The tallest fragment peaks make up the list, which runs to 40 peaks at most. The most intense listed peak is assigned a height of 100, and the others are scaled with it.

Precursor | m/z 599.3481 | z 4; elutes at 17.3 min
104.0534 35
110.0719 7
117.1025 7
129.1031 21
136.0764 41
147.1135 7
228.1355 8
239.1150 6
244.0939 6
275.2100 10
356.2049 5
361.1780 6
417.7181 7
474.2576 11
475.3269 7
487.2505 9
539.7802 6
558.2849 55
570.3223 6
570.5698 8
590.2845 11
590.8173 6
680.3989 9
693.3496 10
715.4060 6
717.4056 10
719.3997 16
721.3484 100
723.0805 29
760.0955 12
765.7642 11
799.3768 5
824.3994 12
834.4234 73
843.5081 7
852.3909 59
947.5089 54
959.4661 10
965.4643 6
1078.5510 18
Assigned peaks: 147.11: y1 | 680.40: y17+++ | 723.08: y18+++ | 765.76: y19+++ | 228.14: b2 | 129.10: y1-H2O
Peptide call: VQQIEREGQIKVQEAEIIRK (55%)
Further peaks fit a co-eluting peptide: RQAMAYMLDEDTVKK [z=3] - 275.21: y2 | 356.20: b3 | 475.33: y4 | 487.25: b4 | 558.28: b5 | 719.40: y6 | 721.35: b6 | 834.42: y7 | 852.39: b7 | 947.51: y8 | 1078.55: y9

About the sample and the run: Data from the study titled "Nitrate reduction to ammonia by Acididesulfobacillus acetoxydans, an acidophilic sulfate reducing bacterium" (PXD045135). Species sampled: Acididesulfobacillus acetoxydans. The sample: strain: DSM 29876; material: cells; medium: anoxic basal medium with glycerol and yeast extract; time: mid-exponential phase; treatment: nitrate as electron acceptor (20 mM nitrate). Enzymatic digestion was performed using trypsin. Note that the data were acquired on Orbitrap Exploris 480 with HCD fragmentation.